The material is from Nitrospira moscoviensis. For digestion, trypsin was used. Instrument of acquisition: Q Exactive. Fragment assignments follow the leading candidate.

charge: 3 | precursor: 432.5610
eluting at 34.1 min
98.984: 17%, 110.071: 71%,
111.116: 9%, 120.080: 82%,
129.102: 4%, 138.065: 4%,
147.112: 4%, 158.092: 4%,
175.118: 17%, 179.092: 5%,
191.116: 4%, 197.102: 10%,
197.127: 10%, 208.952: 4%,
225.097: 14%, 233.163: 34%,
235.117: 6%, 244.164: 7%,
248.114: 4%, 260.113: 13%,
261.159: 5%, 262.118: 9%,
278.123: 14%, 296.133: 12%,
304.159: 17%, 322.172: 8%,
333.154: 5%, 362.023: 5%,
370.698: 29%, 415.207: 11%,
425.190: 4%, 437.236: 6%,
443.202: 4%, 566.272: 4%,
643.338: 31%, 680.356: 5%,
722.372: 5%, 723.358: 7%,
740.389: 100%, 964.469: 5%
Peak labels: y1 +R (175.12), y2 +E (304.16), y5 +PIE (643.34), y5^2 (322.17), y6 +P (740.39), y6^2 (370.70), b2 +LF (261.16), y1-17 (158.09), y6-18 (722.37), y6-17 (723.36), a2 (233.16), internal SH-28 (197.10), internal SH (225.10), internal HP (235.12), internal ASH-18 (278.12), internal ASH (296.13), internal PPIE (437.24), internal FASH (443.20), imm(H) (110.07), imm(F) (120.08)
Peptide call: LFASHPPIEER
Confidence: 0.99
Lower-ranked matches: none close
Modifications: none
Monoisotopic mass: 1294.6670 Da
Intensity explained: 78%
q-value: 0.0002
Source protein: Protease HtpX (htpX, A0A0K2G9D3)
Position in protein: 275-285
Taxon: Nitrospira moscoviensis
Precursor neutral mass: 1294.661 Da
Residues whose order the peaks leave open: L1-F2, A3-H5, P7-E9